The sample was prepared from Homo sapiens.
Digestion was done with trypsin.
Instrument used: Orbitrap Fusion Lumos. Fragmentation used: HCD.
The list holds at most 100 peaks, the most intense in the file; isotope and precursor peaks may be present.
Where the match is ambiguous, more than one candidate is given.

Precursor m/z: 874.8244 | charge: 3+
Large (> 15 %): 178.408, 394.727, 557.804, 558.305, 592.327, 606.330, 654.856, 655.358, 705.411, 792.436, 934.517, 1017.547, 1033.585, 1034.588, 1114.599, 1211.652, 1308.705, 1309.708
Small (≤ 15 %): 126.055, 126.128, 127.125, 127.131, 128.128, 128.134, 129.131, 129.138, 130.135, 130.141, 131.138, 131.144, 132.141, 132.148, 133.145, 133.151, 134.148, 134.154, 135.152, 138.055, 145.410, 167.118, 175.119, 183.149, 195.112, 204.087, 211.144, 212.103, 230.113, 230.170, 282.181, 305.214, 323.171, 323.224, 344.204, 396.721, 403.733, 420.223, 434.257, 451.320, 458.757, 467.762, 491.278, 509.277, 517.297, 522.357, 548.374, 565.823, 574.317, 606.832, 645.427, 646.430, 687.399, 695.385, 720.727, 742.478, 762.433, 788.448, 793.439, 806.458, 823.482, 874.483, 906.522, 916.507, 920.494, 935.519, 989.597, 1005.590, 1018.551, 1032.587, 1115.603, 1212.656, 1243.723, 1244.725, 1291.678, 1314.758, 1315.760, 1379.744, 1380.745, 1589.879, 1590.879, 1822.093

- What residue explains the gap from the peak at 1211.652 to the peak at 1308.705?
  The separation is 97.053, consistent with proline (P) at residue mass 97.053.

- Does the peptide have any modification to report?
  Affirmative: a TMTpro tag on the N-terminus.

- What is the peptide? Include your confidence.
  [TMTpro]-EGTLTQVPLAPPPPGAPPSPAPAR
Conf.: 99%

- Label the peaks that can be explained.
  1308.705 [y14], 1033.585 [b7], 557.804 [y12 2+], 934.517 [b6], 1309.708 [y14 M+1], 654.856 [y14 2+], 1114.599 [y12], 606.330 [y13 2+], 1211.652 [y13], 705.411 [b4], 592.327 [b3], 792.436 [y8], 1017.547 [y11], 655.358 [y14 2+ M+1], 558.305 [y12 2+ M+1], 1034.588 [b7 M+1], 806.458 [b5], 127.131 [tag reporter], 282.181 [int(PLA)], 1589.879 [y17], 211.144 [int(PL)], 133.151 [tag reporter], 134.154 [tag reporter], 130.141 [tag reporter], 132.148 [tag reporter], 606.832 [y13 2+ M+1], 132.141 [tag reporter], 183.149 [int(PL-CO)], 128.134 [tag reporter], 134.148 [tag reporter], 129.138 [tag reporter], 1590.879 [y17 M+1], 131.138 [tag reporter], 935.519 [b6 M+1], 129.131 [tag reporter], 131.144 [tag reporter], 1212.656 [y13 M+1], 126.128 [tag reporter], 128.128 [tag reporter], 130.135 [tag reporter], 916.507 [b6-H2O], 1115.603 [y12 M+1], 1243.723 [b9], 127.125 [tag reporter], 1314.758 [b10], 133.145 [tag reporter], 396.721 [y8 2+], 788.448 [b5-H2O], 509.277 [y11 2+], 1005.590 [a7], 135.152 [tag reporter], 323.171 [int(PPGA)], 793.439 [y8 M+1], 230.113 [int(TQ)], 434.257 [b1], 1018.551 [y11 M+1], 195.112 [int(PP)], 167.118 [int(PP-CO)], 305.214 [intact tag], 920.494 [y10], 1315.760 [b10 M+1], 574.317 [b3-H2O], 1379.744 [y15], 1380.745 [y15 M+1], 1291.678 [y14-NH3], 420.223 [int(PPPGA)], 175.119 [y1], 906.522 [a6], 212.103 [int(TQ-H2O)], 687.399 [b4-H2O], 491.278 [b2], 1244.725 [b9 M+1], 695.385 [y7]

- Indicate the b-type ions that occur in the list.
  b1, b2, b3, b4, b5, b6, b7, b9 and b10.

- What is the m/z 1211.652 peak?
  Identity of m/z 1211.652: y13 - the last 13 residues (PPPGAPPSPAPAR), charge 1+.

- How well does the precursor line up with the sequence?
  That is an error of +0.5 ppm, since the calculated m/z is 874.8240.

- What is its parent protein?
  Protein PRRC2A (PRRC2A, P48634), residues 1129 to 1152.